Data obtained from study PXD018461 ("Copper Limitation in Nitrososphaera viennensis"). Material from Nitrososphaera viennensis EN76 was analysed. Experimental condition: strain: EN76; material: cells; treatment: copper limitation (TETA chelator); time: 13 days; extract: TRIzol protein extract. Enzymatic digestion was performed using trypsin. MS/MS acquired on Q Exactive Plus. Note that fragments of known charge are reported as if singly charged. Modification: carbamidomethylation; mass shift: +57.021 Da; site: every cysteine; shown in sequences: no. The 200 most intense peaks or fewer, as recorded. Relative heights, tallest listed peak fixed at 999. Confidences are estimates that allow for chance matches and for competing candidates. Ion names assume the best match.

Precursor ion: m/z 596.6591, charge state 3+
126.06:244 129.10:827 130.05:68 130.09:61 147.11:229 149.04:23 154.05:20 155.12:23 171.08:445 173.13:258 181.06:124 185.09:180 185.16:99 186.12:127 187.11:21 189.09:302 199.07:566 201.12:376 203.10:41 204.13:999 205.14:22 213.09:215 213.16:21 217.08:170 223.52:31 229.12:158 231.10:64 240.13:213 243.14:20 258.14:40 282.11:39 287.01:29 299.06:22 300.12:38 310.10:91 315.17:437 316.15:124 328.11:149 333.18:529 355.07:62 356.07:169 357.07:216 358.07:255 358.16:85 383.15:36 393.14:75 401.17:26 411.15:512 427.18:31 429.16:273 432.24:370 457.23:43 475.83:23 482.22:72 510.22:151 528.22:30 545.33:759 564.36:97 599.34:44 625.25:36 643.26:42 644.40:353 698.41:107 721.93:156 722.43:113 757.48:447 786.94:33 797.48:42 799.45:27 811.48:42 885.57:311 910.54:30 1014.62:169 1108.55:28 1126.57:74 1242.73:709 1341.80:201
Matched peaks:
y1-H2O 129.10
y1-NH3 130.09
y1 147.11
internal TV-CO 173.13
internal LV-CO 185.16
y2-H2O 186.12
y2-NH3 187.11
a2 189.09
b2-H2O 199.07
internal TV 201.12
internal ET-CO 203.10
y2 204.13
y2 M+1 205.14
internal ET-H2O 213.09
internal LV 213.16
b2 217.08
internal DL 229.12
internal ET 231.10
internal EK-H2O 240.13
internal LE 243.14
internal EK 258.14
y3-H2O 315.17
y3-NH3 316.15
b3-H2O 328.11
y3 333.18
internal DLE 358.16
b4-H2O 429.16
y4 432.24
internal VDLE 457.23
y5 545.33
y10 2+ 564.36
b6-H2O 643.26
y6 644.40
y13 2+ 721.93
y13 2+ M+1 722.43
y7 757.48
y8 885.57
y9 1014.62
b10-H2O 1126.57
y11 1242.73
y12 1341.80
Candidates, best first:
- ESETVDLEKLVLVEGK	confident
Elemental formula: C78H134N18O29 | Organism: Nitrososphaera viennensis | Measured neutral mass: 1786.955 Da | Order taken from the database: E1-S2